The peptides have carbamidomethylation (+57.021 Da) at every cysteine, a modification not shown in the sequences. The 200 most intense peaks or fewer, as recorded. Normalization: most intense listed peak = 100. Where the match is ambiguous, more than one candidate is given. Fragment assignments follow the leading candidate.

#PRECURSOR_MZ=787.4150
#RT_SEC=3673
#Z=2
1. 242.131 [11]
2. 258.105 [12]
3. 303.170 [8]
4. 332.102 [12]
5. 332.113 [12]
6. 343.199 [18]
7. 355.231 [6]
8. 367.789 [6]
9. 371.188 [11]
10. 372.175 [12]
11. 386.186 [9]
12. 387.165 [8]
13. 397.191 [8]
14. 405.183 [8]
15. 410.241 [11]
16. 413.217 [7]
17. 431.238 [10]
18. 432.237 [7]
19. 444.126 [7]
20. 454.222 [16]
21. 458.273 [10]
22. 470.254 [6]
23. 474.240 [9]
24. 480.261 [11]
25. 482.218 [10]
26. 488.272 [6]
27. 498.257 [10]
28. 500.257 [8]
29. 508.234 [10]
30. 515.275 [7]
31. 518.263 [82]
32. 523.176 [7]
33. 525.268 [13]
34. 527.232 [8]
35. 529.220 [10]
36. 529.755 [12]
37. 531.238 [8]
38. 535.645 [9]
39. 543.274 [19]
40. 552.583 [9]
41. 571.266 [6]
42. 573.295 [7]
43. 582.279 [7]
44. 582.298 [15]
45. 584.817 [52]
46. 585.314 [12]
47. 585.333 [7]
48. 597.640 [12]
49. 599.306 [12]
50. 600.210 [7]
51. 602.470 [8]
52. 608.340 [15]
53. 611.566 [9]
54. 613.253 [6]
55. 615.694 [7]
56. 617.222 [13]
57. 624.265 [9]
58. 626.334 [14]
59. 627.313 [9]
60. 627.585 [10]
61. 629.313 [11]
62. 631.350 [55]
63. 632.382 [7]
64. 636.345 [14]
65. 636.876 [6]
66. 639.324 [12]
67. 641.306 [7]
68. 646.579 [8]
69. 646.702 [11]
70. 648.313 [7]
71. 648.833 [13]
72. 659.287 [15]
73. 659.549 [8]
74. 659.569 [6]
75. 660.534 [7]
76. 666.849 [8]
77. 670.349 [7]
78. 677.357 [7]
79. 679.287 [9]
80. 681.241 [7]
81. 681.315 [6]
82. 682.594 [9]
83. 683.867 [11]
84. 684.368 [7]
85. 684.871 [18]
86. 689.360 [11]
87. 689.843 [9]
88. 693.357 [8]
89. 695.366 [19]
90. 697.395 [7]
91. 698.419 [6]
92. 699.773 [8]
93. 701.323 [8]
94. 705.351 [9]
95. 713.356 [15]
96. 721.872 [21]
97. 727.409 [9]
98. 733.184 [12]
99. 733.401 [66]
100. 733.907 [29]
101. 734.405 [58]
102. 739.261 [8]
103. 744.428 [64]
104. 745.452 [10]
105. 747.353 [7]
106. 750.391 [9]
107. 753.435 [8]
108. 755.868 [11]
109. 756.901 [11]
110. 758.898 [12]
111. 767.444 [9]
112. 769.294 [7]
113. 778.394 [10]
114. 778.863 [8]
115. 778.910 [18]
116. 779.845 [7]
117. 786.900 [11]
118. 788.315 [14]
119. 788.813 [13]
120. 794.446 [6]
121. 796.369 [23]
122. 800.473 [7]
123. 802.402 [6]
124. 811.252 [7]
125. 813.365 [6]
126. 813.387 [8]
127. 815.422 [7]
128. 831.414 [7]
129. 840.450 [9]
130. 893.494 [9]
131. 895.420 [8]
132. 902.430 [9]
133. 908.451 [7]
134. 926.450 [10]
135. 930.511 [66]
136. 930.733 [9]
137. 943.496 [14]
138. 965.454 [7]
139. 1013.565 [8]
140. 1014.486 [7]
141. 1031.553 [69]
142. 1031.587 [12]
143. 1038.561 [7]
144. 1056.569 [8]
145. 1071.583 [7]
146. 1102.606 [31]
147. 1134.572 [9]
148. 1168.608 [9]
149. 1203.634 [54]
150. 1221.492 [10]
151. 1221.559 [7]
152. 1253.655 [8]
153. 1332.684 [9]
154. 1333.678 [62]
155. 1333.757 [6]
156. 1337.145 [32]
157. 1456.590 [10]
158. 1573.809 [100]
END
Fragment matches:
y3	431.238
y4	518.263
y5	631.350
y6	744.428
y7	930.511
y8	1031.553
y9	1102.606
y10	1203.634
y11	1332.684
y11++	666.849
b3	371.188
b5	543.274
b8	943.496
b9	1056.569
y4-H2O	500.257
y6-NH3	727.409
y8-H2O	1013.565
y12-H2O++	721.872
b4-H2O	454.222
b5-H2O	525.268
b7-NH3	813.387
b8-NH3	926.450
b9-H2O	1038.561
b11-H2O	1253.655
a3	343.199
precursor-NH3++	778.910
Proposed sequence: LQETATWLLSQQR
Match confidence: confident, 99%
Modified residues: none; Monoisotopic mass: 1572.8260 Da; Error: -6.7 ppm; Bonds covered: 9 of 12; Residues the ladder does not order: L1-Q2, Q11-R13

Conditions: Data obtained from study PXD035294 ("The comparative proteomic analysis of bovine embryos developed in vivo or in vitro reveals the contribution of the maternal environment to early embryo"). The sample analysed here came from Bos taurus. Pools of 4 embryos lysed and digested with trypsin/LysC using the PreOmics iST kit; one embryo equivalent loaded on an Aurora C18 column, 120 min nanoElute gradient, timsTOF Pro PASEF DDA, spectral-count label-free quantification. Recorded for this sample: material: pool of 4 embryos; time: 8-12 cell stage. Cleaved with trypsin. Instrument = timsTOF.